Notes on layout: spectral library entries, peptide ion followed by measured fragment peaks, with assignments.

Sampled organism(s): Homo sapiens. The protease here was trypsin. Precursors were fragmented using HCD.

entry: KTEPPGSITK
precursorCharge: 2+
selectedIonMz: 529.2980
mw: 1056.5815
m_z: [127.087,129.102,130.086,133.043,147.113,151.087,155.081,175.119,185.129,195.113,200.140,204.135,212.140,213.123,225.098,226.119,226.156,228.135,230.150,231.098,242.114,244.166,248.161,252.134,297.156,301.187,315.167,323.171,324.157,327.202,339.167,341.182,350.206,355.197,359.193,361.245,414.273,424.256,434.240,448.276,450.199,452.250,456.244,505.296,511.288,519.260,535.288,553.297,571.309,602.351,627.286,664.331,679.342,681.393,697.352,699.404,782.442,792.425,810.435,828.447,831.433,911.488,918.466,929.497]
i: [5,71,11,3,15,4,4,6,4,8,4,3,6,8,6,3,5,7,9,6,4,20,18,3,6,30,6,4,4,4,6,5,5,4,8,4,6,7,4,4,3,12,4,4,11,4,5,8,10,30,4,3,3,11,6,100,3,5,19,10,7,6,11,16]
ion: ["int(PG-CO)","y1-H2O","y1-NH3",null,"y1",null,"int(PG)",null,null,"int(PP)",null,null,"b2-H2O","b2-NH3",null,null,null,null,"b2","int(TE)","int(PGS)",null,"y2","int(PPG)",null,null,null,null,"int(EPP)",null,"int(PPGS)","b3-H2O","y7^2","int(PGSI)","b3","y3",null,null,null,"y4",null,"int(PPGSI)","b4","y5",null,null,"b5-H2O","b5",null,"y6",null,null,"b7-H2O","y7-H2O","b7","y7","a8","b8-H2O","b8","y8",null,"b9",null,"y9"]
Reliability: 99%

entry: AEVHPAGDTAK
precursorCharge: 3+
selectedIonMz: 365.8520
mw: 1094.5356
m_z: [101.071,102.055,110.072,129.066,129.102,130.086,141.066,141.102,147.113,155.082,159.076,166.061,169.097,173.092,175.119,180.106,183.113,185.165,187.071,193.428,198.087,200.139,201.087,201.123,209.140,218.150,220.108,226.118,228.135,235.119,237.135,266.130,272.172,276.155,317.218,319.197,320.172,327.166,330.172,341.145,347.290,348.166,356.690,359.204,389.695,398.701,401.214,404.189,424.182,442.193,491.246,502.273,503.751,513.227,515.294,519.215,531.246,557.303,562.284,602.324,617.301,618.314,641.324,659.336]
i: [6,34,78,5,30,17,9,6,27,16,13,31,4,48,14,5,6,18,7,5,5,5,13,14,14,13,18,4,4,5,42,5,6,4,5,16,5,6,11,15,7,17,18,23,6,16,8,7,5,5,10,6,8,5,6,24,4,4,14,5,5,12,7,100]
ion: ["int(AG-CO)","E immonium","H immonium","int(AG)","y1-H2O","y1-NH3",null,"int(PA-CO)","y1",null,null,null,"int(PA)","a2",null,null,null,null,null,null,null,"y2-H2O","b2","y2-NH3","int(VH-CO)","y2",null,"int(PAG)",null,"int(HP)","int(VH)",null,null,null,null,"y3",null,null,"y7^2","int(PAGD)",null,null,null,null,"y8-H2O^2","y8^2",null,null,null,"int(PAGDT)","y5",null,"y10-H2O^2","int(PAGDTA)",null,null,null,null,"y6",null,null,null,"y7-H2O","y7"]
Reliability: 99%

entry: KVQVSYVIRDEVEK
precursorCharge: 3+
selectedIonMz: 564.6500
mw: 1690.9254
m_z: [110.072,117.103,129.103,130.087,136.076,147.113,175.119,182.129,183.114,183.149,195.113,200.140,210.160,211.108,211.144,212.104,212.140,228.135,228.171,240.134,251.103,258.145,276.155,297.155,315.167,327.202,338.219,339.204,350.172,356.228,375.225,504.268,558.975,619.324,659.362,668.859,694.903,708.896,723.884,724.379,732.888,773.414,775.401,782.423,787.407,863.424,885.470,888.476,962.500,987.549,1061.557,1081.587,1090.559,1091.540,1150.607,1162.623,1189.613,1190.610,1219.635,1237.650,1301.645,1318.686,1336.710,1337.716]
i: [2,4,100,22,12,23,5,4,10,16,6,12,6,5,4,4,2,24,6,5,2,17,9,2,2,2,4,5,2,2,4,6,14,11,10,13,4,8,11,23,26,12,4,24,4,5,4,6,5,5,4,5,4,7,7,2,7,7,4,19,4,6,5,6]
ion: [null,null,"y1-H2O","y1-NH3","Y immonium","y1",null,null,null,null,null,"int(VQ-CO)","b2-H2O",null,"b2-NH3",null,null,"int(VQ)","b2",null,"int(SY)","y2-H2O","y2","int(QVS-H2O)","int(QVS)","int(VQV)","b3-H2O","b3-NH3","int(VSY)","b3","y3","y4","precursor-NH3^3","y10^2","b11^2","y11^2",null,"b12^2","y12-H2O^2","y12-NH3^2","y12^2","b13^2","y6","y13^2",null,null,null,"y7",null,"y8",null,null,null,null,"y9",null,null,null,"y10-H2O","y10",null,null,"y11","y11 M+1"]
Reliability: 99%

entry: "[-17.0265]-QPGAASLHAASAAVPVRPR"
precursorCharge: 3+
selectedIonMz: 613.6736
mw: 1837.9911
m_z: [110.072,120.081,129.103,136.076,169.133,175.119,197.128,200.103,209.090,216.099,232.141,238.119,240.135,249.123,272.173,292.384,304.189,309.156,312.701,337.151,354.297,355.069,357.068,371.174,380.193,397.168,408.189,411.242,453.234,453.727,469.249,477.216,483.812,484.311,495.222,500.217,501.621,501.959,512.309,538.301,544.314,547.828,555.304,576.319,580.001,607.366,607.668,607.841,616.357,624.396,672.897,707.916,709.348,710.180,716.414,745.366,751.930,780.384,780.861,815.957,838.518,905.466,906.447,1116.537]
i: [19,26,37,5,4,10,4,5,37,6,6,23,5,4,10,5,8,67,24,100,6,5,6,6,6,6,30,35,7,6,5,6,5,9,6,19,6,8,31,8,17,47,6,8,7,32,19,6,85,57,37,7,7,6,84,7,57,8,8,21,51,9,7,8]
ion: ["H immonium",null,null,null,"int(VP-CO)","y1","int(VP)","int(GAA)","b2",null,null,"a3",null,null,"y2",null,"y5-NH3^2","a4","y5^2","b4",null,null,null,null,"a5",null,"b5",null,null,null,null,"b6-H2O",null,null,"b6",null,null,null,"y10^2",null,"y17^3","y11^2",null,null,null,"y5-NH3","precursor-H2O^3","y12-NH3^2","y12^2","y5","y13^2",null,null,null,"y14^2","b8","y15^2",null,null,"y17^2",null,null,null,"b13"]
Reliability: 99%

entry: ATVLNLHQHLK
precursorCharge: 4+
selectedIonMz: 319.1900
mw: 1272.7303
m_z: [100.077,101.073,110.062,110.073,113.007,113.036,113.061,115.040,120.082,127.088,129.104,130.088,143.036,145.099,147.114,151.979,155.120,173.094,173.131,173.136,175.121,182.564,183.115,185.167,187.062,197.910,200.142,201.089,208.956,211.110,212.040,213.089,215.105,228.137,231.089,241.103,241.110,243.156,251.153,260.199,266.150,267.899,298.125,315.703,331.694,344.215,379.213,383.142,385.177,388.236,393.229,397.260,400.209,445.258,501.801,507.310,508.294,516.273,525.320,611.256,662.380,743.402,775.465,889.509]
i: [33,14,17,33,11,13,10,11,25,12,42,25,63,26,40,12,17,18,90,100,13,11,32,19,12,33,20,10,9,8,24,15,10,29,12,10,9,16,12,13,17,10,9,29,24,83,10,10,10,10,12,15,14,28,27,10,12,12,16,22,41,22,16,14]
ion: [null,"Q immonium",null,"H immonium",null,null,null,null,null,null,"y1-H2O","y1-NH3",null,"a2","y1",null,null,"b2",null,null,null,null,null,null,null,null,null,null,null,null,null,null,null,null,null,null,null,null,null,"y2",null,null,null,null,"y5^2",null,"int(LHQ)",null,null,"y6^2",null,"y3",null,"y7^2","y8^2","y4-H2O","y4-NH3","int(LHQH)","y4",null,"y5",null,"y6","y7"]
Reliability: 99%

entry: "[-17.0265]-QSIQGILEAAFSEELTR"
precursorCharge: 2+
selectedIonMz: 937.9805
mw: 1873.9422
m_z: [158.093,168.076,175.119,186.088,187.071,214.082,242.150,243.134,253.166,254.149,259.139,266.150,271.176,276.167,282.145,284.161,294.145,299.172,312.156,314.171,329.182,367.233,389.251,395.229,412.214,413.236,422.203,434.204,440.215,452.216,462.199,469.241,479.225,480.212,497.236,518.294,541.299,564.316,565.300,582.326,592.310,593.297,610.321,647.337,716.359,723.404,734.369,852.446,863.433,864.420,881.438,923.490,934.472,952.474,1005.502,1023.512,1134.547,1152.554,1265.640,1435.739]
i: [2,1,8,5,1,1,9,2,2,1,1,7,3,9,3,5,9,5,9,2,6,1,8,1,2,1,2,2,23,3,2,2,7,5,100,11,1,1,3,13,1,1,19,7,1,6,21,2,1,1,22,1,1,16,1,18,2,12,19,2]
ion: ["y1-NH3",null,"y1","int(QG)",null,null,"int(IQ)","int(LE)",null,null,"y2-NH3",null,null,"y2",null,"a3","b3-H2O","int(IQG)","b3","int(LEA)","int(SIQ)",null,"y3",null,null,null,"b4-H2O",null,"b4",null,null,"a5","b5-H2O","b5-NH3","b5","y4",null,null,null,"a6","b6-H2O","b6-NH3","b6","y5","y6-H2O","b7","y6","b8","y7-H2O",null,"y7","b9","y8-H2O","y8","y9-H2O","y9","y10-H2O","y10","y11","y13"]
Reliability: 99%